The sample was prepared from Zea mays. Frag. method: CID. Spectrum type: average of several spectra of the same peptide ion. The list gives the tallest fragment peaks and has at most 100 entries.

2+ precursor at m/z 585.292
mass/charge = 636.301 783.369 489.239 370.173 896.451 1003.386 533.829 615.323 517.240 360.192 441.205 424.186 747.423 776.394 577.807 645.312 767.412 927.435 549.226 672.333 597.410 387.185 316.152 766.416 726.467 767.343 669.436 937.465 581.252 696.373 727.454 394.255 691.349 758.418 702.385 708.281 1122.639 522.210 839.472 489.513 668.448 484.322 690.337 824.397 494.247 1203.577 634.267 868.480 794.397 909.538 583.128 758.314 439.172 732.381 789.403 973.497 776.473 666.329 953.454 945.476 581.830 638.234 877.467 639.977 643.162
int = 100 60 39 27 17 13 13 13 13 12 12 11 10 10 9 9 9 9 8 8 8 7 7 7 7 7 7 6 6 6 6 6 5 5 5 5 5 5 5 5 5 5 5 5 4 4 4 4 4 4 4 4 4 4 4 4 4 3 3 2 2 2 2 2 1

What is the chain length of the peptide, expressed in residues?
It has 9 residues.

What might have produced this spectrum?
1) C[Carbamidomethyl]ILFFEGQR, confident

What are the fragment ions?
{"360.192": "y3 +GQR", "489.239": "y4 +E", "636.301": "y5 +F", "783.369": "y6 +F", "896.451": "y7 +L", "424.186": "int. FFE"}

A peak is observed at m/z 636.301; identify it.
The peak at m/z 636.301 is assigned to y5, which represents the last 5 residues (FEGQR), charge 1+.